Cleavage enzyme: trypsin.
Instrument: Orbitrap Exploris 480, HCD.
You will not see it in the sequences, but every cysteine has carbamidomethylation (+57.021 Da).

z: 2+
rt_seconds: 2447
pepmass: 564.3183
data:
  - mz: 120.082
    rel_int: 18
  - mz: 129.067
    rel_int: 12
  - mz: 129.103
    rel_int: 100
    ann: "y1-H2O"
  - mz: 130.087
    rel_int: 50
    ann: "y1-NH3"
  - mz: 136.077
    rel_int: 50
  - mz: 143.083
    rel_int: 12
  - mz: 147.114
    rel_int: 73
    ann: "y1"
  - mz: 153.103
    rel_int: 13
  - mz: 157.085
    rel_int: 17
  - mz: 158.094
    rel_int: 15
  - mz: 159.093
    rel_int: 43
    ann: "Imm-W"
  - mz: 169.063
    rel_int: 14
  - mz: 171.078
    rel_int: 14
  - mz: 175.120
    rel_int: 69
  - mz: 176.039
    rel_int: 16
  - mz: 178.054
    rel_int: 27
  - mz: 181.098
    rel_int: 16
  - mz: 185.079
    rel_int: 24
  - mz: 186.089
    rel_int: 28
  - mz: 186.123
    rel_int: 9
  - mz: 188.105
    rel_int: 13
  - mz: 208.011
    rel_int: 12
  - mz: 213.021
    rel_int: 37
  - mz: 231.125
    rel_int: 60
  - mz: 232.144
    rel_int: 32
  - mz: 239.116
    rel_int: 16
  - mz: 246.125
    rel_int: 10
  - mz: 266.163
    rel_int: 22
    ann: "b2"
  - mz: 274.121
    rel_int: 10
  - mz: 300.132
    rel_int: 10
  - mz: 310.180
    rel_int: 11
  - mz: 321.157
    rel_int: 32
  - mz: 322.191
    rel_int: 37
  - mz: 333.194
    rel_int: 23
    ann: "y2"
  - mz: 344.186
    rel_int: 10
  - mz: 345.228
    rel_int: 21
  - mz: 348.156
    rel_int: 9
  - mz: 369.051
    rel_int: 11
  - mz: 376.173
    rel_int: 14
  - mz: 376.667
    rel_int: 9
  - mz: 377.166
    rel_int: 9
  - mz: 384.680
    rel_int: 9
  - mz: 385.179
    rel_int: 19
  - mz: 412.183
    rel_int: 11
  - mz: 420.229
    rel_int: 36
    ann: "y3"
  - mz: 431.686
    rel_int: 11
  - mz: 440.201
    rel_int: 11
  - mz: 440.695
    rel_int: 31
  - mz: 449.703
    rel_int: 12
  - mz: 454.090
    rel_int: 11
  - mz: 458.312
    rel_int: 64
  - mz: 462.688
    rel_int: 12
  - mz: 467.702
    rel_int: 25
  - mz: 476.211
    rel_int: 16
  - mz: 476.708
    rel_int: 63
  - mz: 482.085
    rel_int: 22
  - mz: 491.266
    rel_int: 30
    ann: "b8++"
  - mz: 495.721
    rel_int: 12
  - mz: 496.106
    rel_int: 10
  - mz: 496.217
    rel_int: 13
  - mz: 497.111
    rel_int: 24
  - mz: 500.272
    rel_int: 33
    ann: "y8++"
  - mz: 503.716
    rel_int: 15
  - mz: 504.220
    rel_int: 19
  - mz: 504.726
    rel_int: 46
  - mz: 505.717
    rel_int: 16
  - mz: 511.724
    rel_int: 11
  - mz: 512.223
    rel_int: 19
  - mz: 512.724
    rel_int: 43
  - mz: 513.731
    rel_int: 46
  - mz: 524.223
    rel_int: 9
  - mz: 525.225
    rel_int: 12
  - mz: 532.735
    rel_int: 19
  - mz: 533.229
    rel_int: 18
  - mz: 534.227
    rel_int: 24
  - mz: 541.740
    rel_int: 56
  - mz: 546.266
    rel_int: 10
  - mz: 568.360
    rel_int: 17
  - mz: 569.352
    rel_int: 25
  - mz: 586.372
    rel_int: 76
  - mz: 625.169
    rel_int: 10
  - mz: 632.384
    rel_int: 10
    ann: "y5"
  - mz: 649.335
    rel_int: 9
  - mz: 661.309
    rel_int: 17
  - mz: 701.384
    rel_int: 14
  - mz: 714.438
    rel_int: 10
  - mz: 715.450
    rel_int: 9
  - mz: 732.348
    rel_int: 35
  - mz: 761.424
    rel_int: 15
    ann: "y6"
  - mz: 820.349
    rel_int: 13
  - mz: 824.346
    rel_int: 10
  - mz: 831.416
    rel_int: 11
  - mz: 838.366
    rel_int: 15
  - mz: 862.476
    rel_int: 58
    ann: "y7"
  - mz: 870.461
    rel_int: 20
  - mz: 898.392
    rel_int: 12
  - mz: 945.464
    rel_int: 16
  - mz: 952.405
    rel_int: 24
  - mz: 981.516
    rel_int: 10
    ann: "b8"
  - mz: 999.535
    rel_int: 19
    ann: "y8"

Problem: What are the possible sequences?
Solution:
  KHTELVSWK (confident)

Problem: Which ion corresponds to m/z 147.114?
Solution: mz=147.114; ion=y1; description=the last residue (K), charge 1+

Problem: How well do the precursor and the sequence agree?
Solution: With a calculated m/z of 564.3140, the error comes to +7.6 ppm.

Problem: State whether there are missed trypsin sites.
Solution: 1 skipped, after K1.